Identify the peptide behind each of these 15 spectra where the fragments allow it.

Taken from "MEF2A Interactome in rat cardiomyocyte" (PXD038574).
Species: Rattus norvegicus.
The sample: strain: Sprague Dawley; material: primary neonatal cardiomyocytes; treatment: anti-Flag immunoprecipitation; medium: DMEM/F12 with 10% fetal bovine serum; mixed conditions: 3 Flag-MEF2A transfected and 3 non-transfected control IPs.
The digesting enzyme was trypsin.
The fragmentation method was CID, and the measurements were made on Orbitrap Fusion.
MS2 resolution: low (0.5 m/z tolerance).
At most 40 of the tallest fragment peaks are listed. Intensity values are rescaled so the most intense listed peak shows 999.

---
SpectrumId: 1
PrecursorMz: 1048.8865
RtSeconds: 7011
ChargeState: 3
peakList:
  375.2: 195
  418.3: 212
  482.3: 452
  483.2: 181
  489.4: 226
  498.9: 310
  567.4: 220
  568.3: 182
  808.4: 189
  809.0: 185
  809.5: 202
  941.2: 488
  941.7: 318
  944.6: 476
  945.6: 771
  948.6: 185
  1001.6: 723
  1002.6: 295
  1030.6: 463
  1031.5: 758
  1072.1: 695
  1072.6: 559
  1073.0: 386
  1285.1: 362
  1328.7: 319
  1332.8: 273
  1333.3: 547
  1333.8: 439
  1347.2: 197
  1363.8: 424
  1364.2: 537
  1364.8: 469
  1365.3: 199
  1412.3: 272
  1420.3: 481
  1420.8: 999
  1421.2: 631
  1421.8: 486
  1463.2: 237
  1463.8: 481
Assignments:
| m/z | ion |
|---|---|
| 418.3 | b1 |
| 489.4 | b2 |
| 498.9 | y5++ |
| 944.6 | y12++ |
| 1001.6 | b8 |
| 1002.6 | b8 M+1 |
| 1072.1 | y15++ |
| 1285.1 | y20++ |
| 1347.2 | b22++ |
| 1363.8 | y22++ |
Candidate sequences:
- [iTRAQ8plex]-LASGGPVDTGPEYQQEVDRELFK[iTRAQ8plex] as its M+1 isotope (prob. 65%)

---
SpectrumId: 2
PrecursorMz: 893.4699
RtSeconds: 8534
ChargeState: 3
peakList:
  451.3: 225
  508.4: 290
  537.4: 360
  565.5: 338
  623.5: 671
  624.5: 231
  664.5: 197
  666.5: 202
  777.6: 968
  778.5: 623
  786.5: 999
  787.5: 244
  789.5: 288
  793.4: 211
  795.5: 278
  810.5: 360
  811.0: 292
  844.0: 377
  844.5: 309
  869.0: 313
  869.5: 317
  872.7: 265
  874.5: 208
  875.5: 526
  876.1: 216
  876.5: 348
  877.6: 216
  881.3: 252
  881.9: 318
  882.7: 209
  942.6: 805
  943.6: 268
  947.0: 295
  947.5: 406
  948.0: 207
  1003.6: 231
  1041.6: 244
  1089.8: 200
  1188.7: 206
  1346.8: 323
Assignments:
| m/z | ion |
|---|---|
| 451.3 | y1 |
| 508.4 | y2 |
| 623.5 | y3 |
| 624.5 | y3 M+1 |
| 664.5 | b3 |
| 777.6 | b4 |
| 778.5 | b4 M+1 |
| 786.5 | y4 |
| 787.5 | y4 M+1 |
| 810.5 | b12-H2O++ |
| 869.0 | b13++ |
| 942.6 | y6 |
| 943.6 | y6 M+1 |
| 947.0 | b15++ |
| 1041.6 | y7 |
| 1188.7 | y8 |
| 1346.8 | b9 |
Candidate sequences:
- [iTRAQ8plex]-DMIILPEMVGSM[Oxidation]VGVYN[Deamidated]GK[iTRAQ8plex] (prob. 90%)
Mods: an iTRAQ 8-plex tag on the N-terminus, oxidation on M12, deamidation on N17 and an iTRAQ 8-plex tag on K19
Formula: C104[13C]14H196N26[15N]2O35S3
Theoretical neutral mass: 2677.3990 Da
Mass error: -4.2 ppm
Intensity explained: 52%
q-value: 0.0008

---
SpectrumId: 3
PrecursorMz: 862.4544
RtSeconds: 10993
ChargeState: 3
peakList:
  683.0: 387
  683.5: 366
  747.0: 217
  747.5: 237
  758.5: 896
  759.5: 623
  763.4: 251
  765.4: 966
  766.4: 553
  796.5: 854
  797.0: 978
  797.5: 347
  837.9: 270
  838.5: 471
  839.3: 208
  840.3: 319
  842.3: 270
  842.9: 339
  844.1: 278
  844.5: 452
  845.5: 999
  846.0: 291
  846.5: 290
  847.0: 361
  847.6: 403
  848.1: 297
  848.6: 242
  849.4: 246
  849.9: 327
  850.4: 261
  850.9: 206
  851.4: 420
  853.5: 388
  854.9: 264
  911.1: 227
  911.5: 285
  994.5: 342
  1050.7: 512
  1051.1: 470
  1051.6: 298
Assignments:
| m/z | ion |
|---|---|
| 683.0 | b10++ |
| 747.0 | b11++ |
| 765.4 | y7 |
| 766.4 | y7 M+1 |
| 796.5 | b12++ |
| 847.0 | b13++ |
| 850.4 | b5 |
| 911.1 | b14++ |
| 994.5 | y9 |
| 1050.7 | b7 |
Candidate sequences:
- [iTRAQ8plex]-LLDFGSLSNLQVTQPTVGMNF (prob. 60%)

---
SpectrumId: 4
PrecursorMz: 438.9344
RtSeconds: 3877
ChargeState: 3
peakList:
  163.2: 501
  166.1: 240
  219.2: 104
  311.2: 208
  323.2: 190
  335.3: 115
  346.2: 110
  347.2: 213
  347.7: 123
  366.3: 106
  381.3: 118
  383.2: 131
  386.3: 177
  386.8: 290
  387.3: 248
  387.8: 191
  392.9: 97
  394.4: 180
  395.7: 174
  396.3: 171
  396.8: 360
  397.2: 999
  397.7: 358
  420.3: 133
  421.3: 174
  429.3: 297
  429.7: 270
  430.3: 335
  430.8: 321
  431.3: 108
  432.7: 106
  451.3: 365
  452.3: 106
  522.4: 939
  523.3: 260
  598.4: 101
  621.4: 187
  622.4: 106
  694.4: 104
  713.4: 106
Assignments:
| m/z | ion |
|---|---|
| 311.2 | y3++ |
| 347.2 | b4++ |
| 396.3 | y5++ |
| 451.3 | y1 |
| 522.4 | y2 |
| 621.4 | y3 |
Candidate sequences:
- [iTRAQ8plex]-M[Oxidation]AAVVAK[iTRAQ8plex] as its M+1 isotope (prob. 99%)
Mods: an iTRAQ 8-plex tag on the N-terminus, oxidation on M1 and an iTRAQ 8-plex tag on K7
Formula: C44[13C]14H104N14[15N]2O15S
Theoretical neutral mass: 1312.7998 Da
Intensity explained: 22%
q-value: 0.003

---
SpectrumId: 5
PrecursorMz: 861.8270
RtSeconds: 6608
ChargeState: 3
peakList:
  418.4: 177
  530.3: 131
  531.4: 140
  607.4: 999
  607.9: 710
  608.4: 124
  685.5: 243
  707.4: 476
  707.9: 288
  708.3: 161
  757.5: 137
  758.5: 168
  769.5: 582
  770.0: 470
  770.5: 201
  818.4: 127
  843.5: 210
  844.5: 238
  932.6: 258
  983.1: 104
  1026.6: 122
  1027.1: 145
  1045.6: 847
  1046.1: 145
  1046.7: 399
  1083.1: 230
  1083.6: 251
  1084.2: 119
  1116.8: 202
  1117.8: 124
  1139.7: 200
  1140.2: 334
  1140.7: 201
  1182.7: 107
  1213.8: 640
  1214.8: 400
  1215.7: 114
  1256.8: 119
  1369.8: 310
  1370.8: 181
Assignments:
| m/z | ion |
|---|---|
| 418.4 | b1 |
| 531.4 | b2 |
| 607.4 | y2 |
| 685.5 | b10++ |
| 769.5 | y13++ |
| 818.4 | b5 |
| 932.6 | b6 |
| 983.1 | y17++ |
| 1026.6 | y18++ |
| 1045.6 | b7 |
| 1083.1 | y19++ |
| 1116.8 | y9 |
| 1117.8 | y9 M+1 |
| 1213.8 | y10 |
| 1214.8 | y10 M+1 |
| 1256.8 | b9 |
| 1369.8 | b10 |
| 1370.8 | b10 M+1 |
Candidate sequences:
- [iTRAQ8plex]-ILSAENIPNLPPGGGLAGK[iTRAQ8plex]R as its M+1 isotope (prob. 40%)

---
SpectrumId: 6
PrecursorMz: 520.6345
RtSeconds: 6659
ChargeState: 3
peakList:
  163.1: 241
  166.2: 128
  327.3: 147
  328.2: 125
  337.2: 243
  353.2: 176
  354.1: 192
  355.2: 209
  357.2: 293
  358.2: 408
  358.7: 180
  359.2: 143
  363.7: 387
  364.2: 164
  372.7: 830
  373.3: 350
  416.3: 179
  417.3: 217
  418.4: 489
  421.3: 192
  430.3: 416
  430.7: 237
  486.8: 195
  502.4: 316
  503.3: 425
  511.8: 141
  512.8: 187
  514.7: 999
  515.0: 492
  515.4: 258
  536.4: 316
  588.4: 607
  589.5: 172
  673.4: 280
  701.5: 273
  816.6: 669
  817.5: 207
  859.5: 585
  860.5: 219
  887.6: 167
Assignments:
| m/z | ion |
|---|---|
| 327.3 | y3-H2O |
| 372.7 | b4++ |
| 430.3 | b5++ |
| 486.8 | y9++ or b6++ |
| 514.7 | precursor-H2O+++ |
| 515.4 | b7++ |
| 588.4 | y6 or b3 |
| 701.5 | y7 |
| 816.6 | y8 |
| 817.5 | y8 M+1 |
| 859.5 | b5 |
| 860.5 | b5 M+1 |
Candidate sequences:
- [iTRAQ8plex]-DAPRN[Deamidated]LGVSAVR (prob. 30%)

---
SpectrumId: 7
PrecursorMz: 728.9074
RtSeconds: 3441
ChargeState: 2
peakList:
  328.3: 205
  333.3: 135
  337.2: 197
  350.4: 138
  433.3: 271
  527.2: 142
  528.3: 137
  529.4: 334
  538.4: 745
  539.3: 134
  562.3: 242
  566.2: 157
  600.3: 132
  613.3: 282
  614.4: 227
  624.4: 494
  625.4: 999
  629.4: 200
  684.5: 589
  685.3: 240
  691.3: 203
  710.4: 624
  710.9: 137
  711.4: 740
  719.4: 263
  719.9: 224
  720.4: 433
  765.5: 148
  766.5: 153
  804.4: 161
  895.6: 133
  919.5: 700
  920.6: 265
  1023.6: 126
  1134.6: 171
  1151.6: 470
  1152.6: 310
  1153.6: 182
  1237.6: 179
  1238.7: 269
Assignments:
| m/z | ion |
|---|---|
| 433.3 | b1 |
| 538.4 | y2 |
| 539.3 | y2 M+1 |
| 562.3 | b2 |
| 691.3 | b3 |
| 720.4 | precursor-H2O++ |
| 766.5 | y4 |
| 804.4 | b4 |
| 895.6 | y5 |
| 919.5 | b5 |
| 920.6 | b5 M+1 |
Candidate sequences:
- [iTRAQ8plex]-QEELN[Deamidated]SK[iTRAQ8plex] (prob. 98%)
Mods: an iTRAQ 8-plex tag on the N-terminus, deamidation on N5 and an iTRAQ 8-plex tag on K7
Formula: C48[13C]14H105N15[15N]2O22
Theoretical neutral mass: 1455.8030 Da
Mass error: -1.9 ppm
Intensity explained: 29%
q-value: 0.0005

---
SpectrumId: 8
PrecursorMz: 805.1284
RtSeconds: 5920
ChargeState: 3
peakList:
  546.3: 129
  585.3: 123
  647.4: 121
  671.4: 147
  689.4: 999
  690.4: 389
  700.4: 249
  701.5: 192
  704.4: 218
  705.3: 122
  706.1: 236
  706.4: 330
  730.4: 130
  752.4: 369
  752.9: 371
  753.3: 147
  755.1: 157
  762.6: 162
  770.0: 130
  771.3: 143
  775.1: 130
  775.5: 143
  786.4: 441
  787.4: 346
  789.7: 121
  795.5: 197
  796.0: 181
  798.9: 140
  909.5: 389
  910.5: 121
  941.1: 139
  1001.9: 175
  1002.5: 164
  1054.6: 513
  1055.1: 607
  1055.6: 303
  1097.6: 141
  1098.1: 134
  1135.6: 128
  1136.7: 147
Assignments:
| m/z | ion |
|---|---|
| 546.3 | y7++ |
| 704.4 | y10++ |
| 752.9 | y11++ |
| 798.9 | precursor-H2O+++ |
| 909.5 | b6 |
| 910.5 | b6 M+1 |
Candidate sequences:
- [iTRAQ8plex]-SGFALEPSVENVK[iTRAQ8plex]TGIR as its M+1 isotope (prob. 45%)

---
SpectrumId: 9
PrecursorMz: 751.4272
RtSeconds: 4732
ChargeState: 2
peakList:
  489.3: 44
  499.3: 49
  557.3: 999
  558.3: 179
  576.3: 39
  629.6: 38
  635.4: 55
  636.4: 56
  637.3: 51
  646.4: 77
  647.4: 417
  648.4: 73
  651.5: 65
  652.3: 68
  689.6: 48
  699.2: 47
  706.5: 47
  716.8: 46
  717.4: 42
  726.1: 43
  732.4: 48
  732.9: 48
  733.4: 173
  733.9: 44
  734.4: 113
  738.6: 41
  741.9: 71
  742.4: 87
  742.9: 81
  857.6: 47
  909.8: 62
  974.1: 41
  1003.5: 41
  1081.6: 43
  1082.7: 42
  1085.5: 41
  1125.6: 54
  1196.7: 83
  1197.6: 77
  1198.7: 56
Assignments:
| m/z | ion |
|---|---|
| 489.3 | b2 |
| 499.3 | y4 |
| 576.3 | b3 |
| 635.4 | a4 |
| 732.4 | a5 |
| 742.9 | precursor-NH3++ |
| 1081.6 | b8-H2O |
| 1125.6 | y10 |
Candidate sequences:
- [iTRAQ8plex]-ALSSPIEPVQR as its M+1 isotope (prob. 60%)

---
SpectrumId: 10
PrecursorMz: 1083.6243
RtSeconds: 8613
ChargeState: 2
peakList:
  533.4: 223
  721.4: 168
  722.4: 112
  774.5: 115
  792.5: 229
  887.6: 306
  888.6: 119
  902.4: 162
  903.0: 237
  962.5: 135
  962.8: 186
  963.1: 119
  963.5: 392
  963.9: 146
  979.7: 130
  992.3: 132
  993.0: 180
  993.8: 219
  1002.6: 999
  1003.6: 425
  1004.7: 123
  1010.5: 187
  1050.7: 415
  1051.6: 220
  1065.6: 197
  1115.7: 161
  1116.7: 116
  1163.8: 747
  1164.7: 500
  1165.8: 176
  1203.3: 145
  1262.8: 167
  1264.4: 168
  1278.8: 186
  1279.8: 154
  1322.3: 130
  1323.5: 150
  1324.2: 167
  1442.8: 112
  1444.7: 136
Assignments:
| m/z | ion |
|---|---|
| 533.4 | b2 |
| 774.5 | b4 |
| 792.5 | y4 |
| 887.6 | b5 |
| 1002.6 | y6 |
| 1003.6 | y6 M+1 |
| 1050.7 | b6 |
| 1051.6 | b6 M+1 |
| 1115.7 | y7 |
| 1116.7 | y7 M+1 |
| 1163.8 | b7 |
| 1164.7 | b7 M+1 |
| 1278.8 | y8 |
| 1279.8 | y8 M+1 |
Candidate sequences:
- [iTRAQ8plex]-LDQLIYIPLPDEK[iTRAQ8plex] as its M+1 isotope (prob. 75%)

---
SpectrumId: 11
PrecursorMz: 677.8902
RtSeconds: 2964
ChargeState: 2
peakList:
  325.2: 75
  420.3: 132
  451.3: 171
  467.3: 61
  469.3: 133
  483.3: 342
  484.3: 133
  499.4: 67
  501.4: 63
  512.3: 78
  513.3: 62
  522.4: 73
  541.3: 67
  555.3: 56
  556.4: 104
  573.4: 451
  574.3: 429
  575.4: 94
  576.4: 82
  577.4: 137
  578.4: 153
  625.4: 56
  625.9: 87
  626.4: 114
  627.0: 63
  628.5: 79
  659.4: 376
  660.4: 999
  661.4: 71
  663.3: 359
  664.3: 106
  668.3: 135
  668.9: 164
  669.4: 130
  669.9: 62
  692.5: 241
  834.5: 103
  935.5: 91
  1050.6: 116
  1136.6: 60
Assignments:
| m/z | ion |
|---|---|
| 420.3 | b1 |
| 451.3 | y1 |
| 522.4 | y2 |
| 663.3 | b3 |
| 664.3 | b3 M+1 |
| 668.9 | precursor-H2O++ |
| 692.5 | y4 |
| 935.5 | y6 |
Candidate sequences:
- [iTRAQ8plex]-DQN[Deamidated]GLAK[iTRAQ8plex] (prob. 90%)
Mods: an iTRAQ 8-plex tag on the N-terminus, deamidation on N3 and an iTRAQ 8-plex tag on K7
Formula: C44[13C]14H99N15[15N]2O19
Theoretical neutral mass: 1353.7714 Da
Mass error: -4.1 ppm
Intensity explained: 21%
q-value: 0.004

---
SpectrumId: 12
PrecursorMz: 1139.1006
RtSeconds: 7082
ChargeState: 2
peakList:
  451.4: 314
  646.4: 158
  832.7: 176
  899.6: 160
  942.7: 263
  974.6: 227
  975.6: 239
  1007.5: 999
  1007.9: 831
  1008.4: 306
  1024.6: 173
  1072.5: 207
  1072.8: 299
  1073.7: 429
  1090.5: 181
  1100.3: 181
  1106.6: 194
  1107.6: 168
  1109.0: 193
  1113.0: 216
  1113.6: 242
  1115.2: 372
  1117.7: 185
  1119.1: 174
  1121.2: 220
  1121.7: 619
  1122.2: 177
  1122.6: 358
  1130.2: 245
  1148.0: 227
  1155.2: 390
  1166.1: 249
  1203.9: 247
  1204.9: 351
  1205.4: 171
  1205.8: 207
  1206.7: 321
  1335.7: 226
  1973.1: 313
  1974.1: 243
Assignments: nothing assigned
Candidate sequences: unidentified

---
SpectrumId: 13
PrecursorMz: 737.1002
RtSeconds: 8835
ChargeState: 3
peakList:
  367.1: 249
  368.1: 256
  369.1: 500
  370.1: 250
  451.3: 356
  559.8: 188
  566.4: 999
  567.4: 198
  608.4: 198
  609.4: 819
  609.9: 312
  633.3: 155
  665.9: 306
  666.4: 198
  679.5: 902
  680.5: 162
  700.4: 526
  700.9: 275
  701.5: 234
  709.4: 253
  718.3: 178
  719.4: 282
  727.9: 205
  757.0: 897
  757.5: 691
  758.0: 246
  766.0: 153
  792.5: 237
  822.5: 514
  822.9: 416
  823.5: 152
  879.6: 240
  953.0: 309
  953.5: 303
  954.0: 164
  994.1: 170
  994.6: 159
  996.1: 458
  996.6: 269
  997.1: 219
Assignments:
| m/z | ion |
|---|---|
| 451.3 | y1 |
| 559.8 | b8++ |
| 566.4 | y2 |
| 567.4 | y2 M+1 |
| 609.4 | b9++ |
| 665.9 | b10++ |
| 679.5 | y3 |
| 680.5 | y3 M+1 |
| 700.4 | b11-H2O++ |
| 709.4 | b11++ |
| 757.0 | b12-H2O++ |
| 766.0 | b12++ |
| 792.5 | y4 |
| 822.5 | b13++ |
| 879.6 | y5 |
Candidate sequences:
- [iTRAQ8plex]-SDQVN[Deamidated]GVLVLSLLDK[iTRAQ8plex] (prob. 75%)
- [iTRAQ8plex]-SDQ[Deamidated]VNGVLVLSLLDK[iTRAQ8plex] (prob. 10%)

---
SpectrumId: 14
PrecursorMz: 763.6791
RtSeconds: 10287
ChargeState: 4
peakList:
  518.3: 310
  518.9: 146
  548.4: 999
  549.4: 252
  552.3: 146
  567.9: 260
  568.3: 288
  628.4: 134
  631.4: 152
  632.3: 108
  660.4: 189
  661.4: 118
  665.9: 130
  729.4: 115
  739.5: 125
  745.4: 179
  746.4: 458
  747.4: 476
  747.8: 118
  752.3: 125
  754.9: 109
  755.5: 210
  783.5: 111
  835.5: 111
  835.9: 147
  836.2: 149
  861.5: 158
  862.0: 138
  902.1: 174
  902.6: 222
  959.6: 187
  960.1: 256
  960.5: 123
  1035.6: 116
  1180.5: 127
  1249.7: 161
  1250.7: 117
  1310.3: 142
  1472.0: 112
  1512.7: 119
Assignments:
| m/z | ion |
|---|---|
| 518.3 | b8++ |
| 548.4 | y2 |
| 549.4 | y2 M+1 |
| 665.9 | y10++ |
| 739.5 | y11++ |
| 861.5 | b14++ |
| 902.1 | y14++ |
| 959.6 | y15++ |
| 1035.6 | b8 |
| 1249.7 | b10 |
| 1250.7 | b10 M+1 |
Candidate sequences:
- [iTRAQ8plex]-IAAFADAAVDPIDFPLAPAYAVPK[iTRAQ8plex] (prob. 90%)
Mods: an iTRAQ 8-plex tag on the N-terminus and an iTRAQ 8-plex tag on K24
Formula: C131[13C]14H223N31[15N]2O38
Theoretical neutral mass: 3050.6942 Da
Mass error: -2.3 ppm
Intensity explained: 35%
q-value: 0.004

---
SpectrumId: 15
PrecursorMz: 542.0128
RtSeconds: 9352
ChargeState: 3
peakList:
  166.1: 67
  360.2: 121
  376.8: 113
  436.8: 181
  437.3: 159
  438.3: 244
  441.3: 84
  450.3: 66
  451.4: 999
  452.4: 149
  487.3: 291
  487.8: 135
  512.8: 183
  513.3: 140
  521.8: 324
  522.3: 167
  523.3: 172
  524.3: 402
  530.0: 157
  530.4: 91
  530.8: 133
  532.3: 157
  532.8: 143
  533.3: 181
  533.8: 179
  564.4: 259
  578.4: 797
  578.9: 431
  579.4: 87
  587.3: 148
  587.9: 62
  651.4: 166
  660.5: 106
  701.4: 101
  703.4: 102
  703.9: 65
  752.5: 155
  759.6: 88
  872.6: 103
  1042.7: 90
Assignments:
| m/z | ion |
|---|---|
| 376.8 | y4++ |
| 436.8 | b5++ |
| 451.4 | y1 |
| 452.4 | y1 M+1 |
| 487.3 | b6++ |
| 513.3 | b2-H2O |
| 521.8 | b7-H2O++ |
| 564.4 | y2 |
| 578.4 | b8-H2O++ |
| 587.3 | b8++ |
| 651.4 | y3 |
| 752.5 | y4 |
| 759.6 | b4 |
| 872.6 | b5 |
| 1042.7 | b7-H2O |
Candidate sequences:
- [iTRAQ8plex]-ILDIITSLK[iTRAQ8plex] (prob. 35%)